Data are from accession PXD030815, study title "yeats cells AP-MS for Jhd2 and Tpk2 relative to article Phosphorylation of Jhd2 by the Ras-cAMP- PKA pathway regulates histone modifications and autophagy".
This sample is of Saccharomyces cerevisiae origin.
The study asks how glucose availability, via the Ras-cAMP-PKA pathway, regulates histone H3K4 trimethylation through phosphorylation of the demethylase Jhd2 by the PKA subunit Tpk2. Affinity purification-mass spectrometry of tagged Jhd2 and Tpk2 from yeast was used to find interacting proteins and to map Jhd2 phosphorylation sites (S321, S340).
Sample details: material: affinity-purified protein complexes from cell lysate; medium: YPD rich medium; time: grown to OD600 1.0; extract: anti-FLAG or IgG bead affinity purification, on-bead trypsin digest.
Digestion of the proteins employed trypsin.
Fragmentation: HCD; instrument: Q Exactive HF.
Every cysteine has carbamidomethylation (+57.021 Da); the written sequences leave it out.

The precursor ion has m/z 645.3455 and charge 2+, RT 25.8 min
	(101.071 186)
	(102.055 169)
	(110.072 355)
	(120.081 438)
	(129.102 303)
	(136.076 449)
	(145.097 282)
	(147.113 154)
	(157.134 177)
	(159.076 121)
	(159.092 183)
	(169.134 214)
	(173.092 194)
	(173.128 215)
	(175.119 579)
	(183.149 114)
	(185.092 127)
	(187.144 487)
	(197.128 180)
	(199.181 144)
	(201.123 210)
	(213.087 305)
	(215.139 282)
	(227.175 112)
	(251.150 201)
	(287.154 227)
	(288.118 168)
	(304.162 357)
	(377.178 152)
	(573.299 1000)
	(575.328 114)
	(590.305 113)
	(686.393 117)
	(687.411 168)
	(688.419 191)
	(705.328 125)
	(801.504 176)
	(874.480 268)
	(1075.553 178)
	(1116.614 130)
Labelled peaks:
175.12  y1 +R
874.48  y7
1075.55  y9 +SN
215.14  b2 +TL
197.13  b2-H2O
187.14  a2
101.07  imm(Q)
136.08  imm(Y)
Best candidate: TLSNPLQYTPR
Match probability: 0.35
Other candidates: another sequence or form (prob. 0.65)
Precursor neutral mass: 1288.676 Da